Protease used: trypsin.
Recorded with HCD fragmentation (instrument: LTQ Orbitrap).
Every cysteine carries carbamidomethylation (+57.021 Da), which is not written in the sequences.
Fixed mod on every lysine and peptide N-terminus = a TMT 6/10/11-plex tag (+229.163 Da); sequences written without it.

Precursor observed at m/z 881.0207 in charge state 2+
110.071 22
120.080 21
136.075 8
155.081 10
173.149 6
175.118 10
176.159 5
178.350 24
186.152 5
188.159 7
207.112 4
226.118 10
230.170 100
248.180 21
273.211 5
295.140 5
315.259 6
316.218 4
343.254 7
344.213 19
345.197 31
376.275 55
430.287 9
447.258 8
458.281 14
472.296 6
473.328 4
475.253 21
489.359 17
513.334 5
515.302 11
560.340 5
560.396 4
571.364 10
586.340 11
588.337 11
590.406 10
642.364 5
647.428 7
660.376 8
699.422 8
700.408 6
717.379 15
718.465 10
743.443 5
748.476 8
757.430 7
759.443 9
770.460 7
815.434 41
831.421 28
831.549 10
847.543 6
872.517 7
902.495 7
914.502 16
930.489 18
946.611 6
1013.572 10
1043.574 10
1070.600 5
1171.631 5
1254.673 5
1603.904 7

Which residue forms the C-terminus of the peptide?
Lysine (K)

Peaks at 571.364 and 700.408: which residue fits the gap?
Difference 129.044, in line with glutamate (E) (residue mass 129.043).

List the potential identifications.
DILEDVVTSAIK (confidence 0.99)

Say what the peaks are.
230.170 -> tag ion; 345.197 -> b1; 376.275 -> y1; 430.287 -> a2; 458.281 -> b2; 489.359 -> y2; 560.396 -> y3; 571.364 -> b3; 647.428 -> y4; 700.408 -> b4; 748.476 -> y5; 815.434 -> b5; 847.543 -> y6; 872.517 -> parent-17(2+); 914.502 -> b6; 946.611 -> y7; 1013.572 -> b7; 1254.673 -> b10-18

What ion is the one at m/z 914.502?
The peak at m/z 914.502 is b6: the first 6 residues (DILEDV), charge 1+.

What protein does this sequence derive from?
Brefeldin A-inhibited guanine nucleotide-exchange protein 2 (ARFGEF2, Q9Y6D5, Homo sapiens), residues 291 to 302.

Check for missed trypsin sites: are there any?
Zero missed sites.

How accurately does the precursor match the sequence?
Calc. m/z 881.0241, error -3.9 ppm.